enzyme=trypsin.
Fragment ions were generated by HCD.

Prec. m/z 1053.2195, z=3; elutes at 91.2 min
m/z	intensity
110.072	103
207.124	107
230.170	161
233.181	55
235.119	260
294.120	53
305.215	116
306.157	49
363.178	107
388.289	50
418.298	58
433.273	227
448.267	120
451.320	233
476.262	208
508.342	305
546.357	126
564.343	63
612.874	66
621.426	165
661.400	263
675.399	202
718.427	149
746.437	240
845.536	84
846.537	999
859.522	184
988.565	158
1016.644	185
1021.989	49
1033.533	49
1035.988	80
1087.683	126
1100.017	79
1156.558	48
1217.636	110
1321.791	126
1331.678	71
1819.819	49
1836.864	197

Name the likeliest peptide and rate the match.
(tmtpro)-QLEALENDNFQDDPHAGLPQLGK(tmtpro)
Confidence: 99%

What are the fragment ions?
110.072 → immonium H
207.124 → internal-PH-CO
235.119 → internal-PH
305.215 → intact tag
306.157 → internal-PHA
363.178 → internal-PHAG
433.273 → b1
451.320 → y1
476.262 → internal-PHAGL
508.342 → y2
546.357 → b2
612.874 → y9++
621.426 → y3
661.400 → y10++
675.399 → b3
746.437 → b4
846.537 → y5
859.522 → b5
988.565 → b6
1016.644 → y7
1035.988 → b15++
1087.683 → y8
1100.017 → b17++
1156.558 → b18++
1217.636 → b8
1321.791 → y10
1331.678 → b9
1819.819 → b13-NH3
1836.864 → b13

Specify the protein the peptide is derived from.
Zinc finger HIT domain-containing protein 1 (ZNHIT1, O43257, Homo sapiens), residues 31 to 53.

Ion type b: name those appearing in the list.
b1, b2, b3, b4, b5, b6, b8, b9, b13, b15, b17 and b18.